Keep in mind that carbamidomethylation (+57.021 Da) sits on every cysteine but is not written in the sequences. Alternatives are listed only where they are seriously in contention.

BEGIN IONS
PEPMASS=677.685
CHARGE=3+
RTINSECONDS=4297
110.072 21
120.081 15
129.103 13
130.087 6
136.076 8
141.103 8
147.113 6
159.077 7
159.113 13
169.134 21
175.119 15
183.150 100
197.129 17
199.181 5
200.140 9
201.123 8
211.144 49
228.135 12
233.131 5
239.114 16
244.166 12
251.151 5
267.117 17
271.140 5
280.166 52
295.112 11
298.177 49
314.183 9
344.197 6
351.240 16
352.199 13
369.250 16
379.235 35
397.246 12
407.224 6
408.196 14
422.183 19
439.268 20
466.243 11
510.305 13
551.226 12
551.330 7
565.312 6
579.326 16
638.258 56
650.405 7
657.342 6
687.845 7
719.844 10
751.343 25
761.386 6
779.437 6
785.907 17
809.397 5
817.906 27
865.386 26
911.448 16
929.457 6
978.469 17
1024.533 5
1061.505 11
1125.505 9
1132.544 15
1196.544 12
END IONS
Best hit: PLSVPVK[+114.0429]AM[+15.9949]LNISESCR
Estimated confidence: near certain, 99%
Modifications: a diglycine remnant of ubiquitin on K7 and oxidation on M9
Intensity explained: 69%
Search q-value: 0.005
Protein match: Intermembrane lipid transfer protein VPS13B (VPS13B, Q7Z7G8)
Position in protein: 1031-1047
Species: Homo sapiens
Precursor neutral mass: 2030.033 Da
Ions assigned: 175.119 y1; 422.183 y3; 551.226 y4; 638.258 y5; 751.343 y6; 865.386 y7; 978.469 y8; 1125.505 y9; 1196.544 y10; 719.844 y11++; 817.906 y13++; 211.144 b2; 298.177 b3; 397.246 b4; 1061.505 y9-CH4SO; 1132.544 y10-CH4SO; 687.845 y11-CH4SO++; 785.907 y13-CH4SO++; 809.397 y13-NH3++; 280.166 b3-H2O; 379.235 b4-H2O; 183.150 a2; 369.250 a4; 169.134 VP-CO internal; 197.129 VP internal; 200.140 LN-CO internal; 201.123 LS internal; 228.135 LN internal; 314.183 K[+114.0429]A internal; 439.268 PVK[+114.0429] internal; 510.305 PVK[+114.0429]A internal; 657.342 PVK[+114.0429]AM[+15.9949] internal

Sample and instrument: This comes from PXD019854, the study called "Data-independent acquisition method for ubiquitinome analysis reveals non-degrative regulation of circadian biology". Organism: Homo sapiens. Recorded for this sample: strain: U2OS; material: cells; treatment: MG132 (proteasome inhibitor); dose: 10 µM; time: 4 h; medium: DMEM with 10% fetal bovine serum; extract: diGly (K-ε-GG) antibody enrichment; fraction: pool P1. Enzyme used for proteolysis: trypsin. Spectra were recorded on Q Exactive using HCD fragmentation.